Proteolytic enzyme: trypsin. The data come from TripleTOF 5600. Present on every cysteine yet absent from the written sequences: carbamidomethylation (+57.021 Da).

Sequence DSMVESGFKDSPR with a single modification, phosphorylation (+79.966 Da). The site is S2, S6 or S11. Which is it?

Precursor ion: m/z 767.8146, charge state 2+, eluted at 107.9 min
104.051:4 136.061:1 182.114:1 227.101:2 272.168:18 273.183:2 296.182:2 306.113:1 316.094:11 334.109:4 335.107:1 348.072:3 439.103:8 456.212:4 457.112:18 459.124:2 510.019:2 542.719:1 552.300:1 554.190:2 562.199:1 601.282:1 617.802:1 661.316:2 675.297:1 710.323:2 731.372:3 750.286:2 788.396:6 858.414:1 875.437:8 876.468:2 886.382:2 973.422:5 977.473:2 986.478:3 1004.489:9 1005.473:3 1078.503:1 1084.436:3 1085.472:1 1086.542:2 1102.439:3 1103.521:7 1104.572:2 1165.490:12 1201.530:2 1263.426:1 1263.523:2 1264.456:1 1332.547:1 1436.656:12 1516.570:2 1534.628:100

S11 is the site: DSMVESGFKDS[Phospho]PR. The ions y4 at 554.190 and y7 at 886.382 fit S11 and not S6. Modification at S11 explains b3 at 334.109, y8 at 973.422 and y9 at 1102.439; modification at S2 does not.

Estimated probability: 99%
Matched peaks:
272.17  y2
554.19  y4
886.38  y7
973.42  y8
1102.44  y9
1201.53  y10
1332.55  y11
334.11  b3
456.21  y4-H3PO4
731.37  y6-H3PO4
788.40  y7-H3PO4
875.44  y8-H3PO4
1004.49  y9-H3PO4
1084.44  y9-H2O
542.72  y9-H2O(2+)
1103.52  y10-H3PO4
617.80  y11-H3PO4(2+)
661.32  y12-H3PO4(2+)
316.09  b3-H2O
1165.49  b11-H3PO4
306.11  a3
104.05  imm M